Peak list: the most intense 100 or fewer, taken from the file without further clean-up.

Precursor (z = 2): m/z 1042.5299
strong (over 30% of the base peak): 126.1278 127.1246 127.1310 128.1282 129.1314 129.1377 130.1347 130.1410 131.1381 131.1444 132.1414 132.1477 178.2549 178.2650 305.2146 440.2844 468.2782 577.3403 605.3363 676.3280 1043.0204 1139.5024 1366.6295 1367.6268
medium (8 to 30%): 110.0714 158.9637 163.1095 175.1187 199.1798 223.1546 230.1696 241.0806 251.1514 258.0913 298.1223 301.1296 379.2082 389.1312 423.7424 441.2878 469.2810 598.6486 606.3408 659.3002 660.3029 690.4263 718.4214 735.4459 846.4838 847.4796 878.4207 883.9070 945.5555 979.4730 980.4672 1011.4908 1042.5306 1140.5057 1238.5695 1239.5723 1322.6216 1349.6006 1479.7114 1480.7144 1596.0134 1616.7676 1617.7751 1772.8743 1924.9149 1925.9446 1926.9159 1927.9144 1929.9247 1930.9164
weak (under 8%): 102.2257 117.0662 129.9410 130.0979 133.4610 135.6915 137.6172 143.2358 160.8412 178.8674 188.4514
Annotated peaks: 128.1282 tag reporter | 126.1278 tag reporter | 127.1246 tag reporter | 468.2782 b1 | 131.1381 tag reporter | 605.3363 b2 | 130.1347 tag reporter | 132.1477 tag reporter | 132.1414 tag reporter | 129.1377 tag reporter | 130.1410 tag reporter | 127.1310 tag reporter | 129.1314 tag reporter | 1367.6268 y11 isotope | 131.1444 tag reporter | 440.2844 a1 | 577.3403 a2 | 1366.6295 y11 | 1139.5024 y9 | 305.2146 whole tag | 676.3280 y5 | 718.4214 b3 | 846.4838 b4 | 659.3002 y5-NH3 | 606.3408 b2 isotope | 175.1187 y1 | 1480.7144 y12 isotope | 1238.5695 y10 | 1140.5057 y9 isotope | 1239.5723 y10 isotope | 945.5555 b5 | 847.4796 b4 isotope | 1616.7676 y13 | 1479.7114 y12 | 1349.6006 y11-NH3 | 979.4730 y8 | 389.1312 int PC[+57.0215]M | 690.4263 a3 | 223.1546 int HI-CO | 110.0714 imm H | 1042.5306 precursor(2+) | 251.1514 int HI | 441.2878 a1 isotope | 878.4207 y7 | 660.3029 y5-NH3 isotope | 379.2082 int HIQ | 469.2810 b1 isotope | 258.0913 int PC[+57.0215]
Proposed sequence: [+304.2071]-YHIQVC[+57.0215]TTTPC[+57.0215]MLR (confident, 99%)
Calculated monoisotopic mass: 2083.0338 Da | Precursor mass error: +5.5 ppm | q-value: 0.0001 | Protein match: NADH dehydrogenase [ubiquinone] flavoprotein 2, mitochondrial (Ndufv2, Q9D6J6) | Precursor neutral mass: 2083.045 Da | Order not fixed by the main ion series: P10-L13

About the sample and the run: Sampled organism(s): Mus musculus. The sample: material: heart. Protein digestion was performed with trypsin. MS/MS on Orbitrap Fusion Lumos, fragmentation by HCD.